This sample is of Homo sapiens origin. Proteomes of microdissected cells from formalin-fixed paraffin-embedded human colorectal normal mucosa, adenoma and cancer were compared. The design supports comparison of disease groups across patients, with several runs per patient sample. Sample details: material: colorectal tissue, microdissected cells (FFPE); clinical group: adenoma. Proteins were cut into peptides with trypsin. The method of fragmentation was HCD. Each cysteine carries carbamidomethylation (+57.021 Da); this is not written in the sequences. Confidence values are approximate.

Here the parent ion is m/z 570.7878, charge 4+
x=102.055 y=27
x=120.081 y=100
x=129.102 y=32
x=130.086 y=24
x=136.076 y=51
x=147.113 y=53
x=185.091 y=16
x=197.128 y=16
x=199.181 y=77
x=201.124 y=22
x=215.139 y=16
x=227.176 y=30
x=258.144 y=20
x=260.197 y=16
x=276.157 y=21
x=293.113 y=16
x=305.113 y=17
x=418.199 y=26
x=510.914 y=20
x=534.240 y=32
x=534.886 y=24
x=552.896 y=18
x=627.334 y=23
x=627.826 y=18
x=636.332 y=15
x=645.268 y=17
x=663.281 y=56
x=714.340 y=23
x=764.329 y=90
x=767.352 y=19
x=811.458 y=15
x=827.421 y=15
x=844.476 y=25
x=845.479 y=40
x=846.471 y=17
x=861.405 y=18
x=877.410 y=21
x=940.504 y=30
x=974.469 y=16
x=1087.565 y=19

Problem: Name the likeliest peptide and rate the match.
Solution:
- LLEDRIAEFTTNLTEEEEK [99%]

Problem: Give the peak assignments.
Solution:
  147.113 y1
  276.157 y2
  534.240 y4
  663.281 y5
  764.329 y6
  877.410 y7
  227.176 b2
  627.334 b5
  811.458 b7
  940.504 b8
  1087.565 b9
  129.102 y1-H2O
  130.086 y1-NH3
  258.144 y2-H2O
  645.268 y5-H2O
  636.332 b11-H2O²⁺
  199.181 a2
  197.128 internal LT-H2O
  215.139 internal LT
  102.055 imm E
  120.081 imm F